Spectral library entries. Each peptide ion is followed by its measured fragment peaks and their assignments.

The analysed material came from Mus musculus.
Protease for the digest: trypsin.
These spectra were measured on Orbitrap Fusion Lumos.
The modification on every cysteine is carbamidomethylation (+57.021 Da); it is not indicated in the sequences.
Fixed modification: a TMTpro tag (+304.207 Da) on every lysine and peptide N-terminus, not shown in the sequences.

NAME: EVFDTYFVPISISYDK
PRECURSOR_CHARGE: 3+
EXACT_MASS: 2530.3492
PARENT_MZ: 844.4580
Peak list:
110.072/11.4
120.081/100.0 imm(F)
136.076/93.0 imm(Y)
183.150/36.4 PI-CO internal
211.145/16.8 PI internal
226.121/23.0
230.171/21.1
234.121/10.3
280.167/24.7 PIS-H2O internal
283.144/9.9
297.157/10.6
298.177/27.2 PIS internal
305.216/17.2 cleaved tag
426.200/17.1
434.257/18.4 b1
434.328/10.5
439.735/9.7
448.743/13.9
451.321/55.0 y1
533.330/30.6 b2
564.410/11.5
566.350/34.6 y2
580.362/22.5
680.400/22.9 b3
695.450/14.3
729.421/31.0 y3
795.425/57.2 b4
816.449/48.8 y4
878.466/44.1 b5-H2O
895.515/13.9
896.465/71.0 b5
966.557/10.4
1016.559/15.4 y6
1018.613/10.8
1031.560/10.0
1041.519/20.4 b6-H2O
1059.530/49.0 b6
1145.818/12.3
1206.607/32.6 b7
1226.709/18.3 y8
Reliability: secure, 99%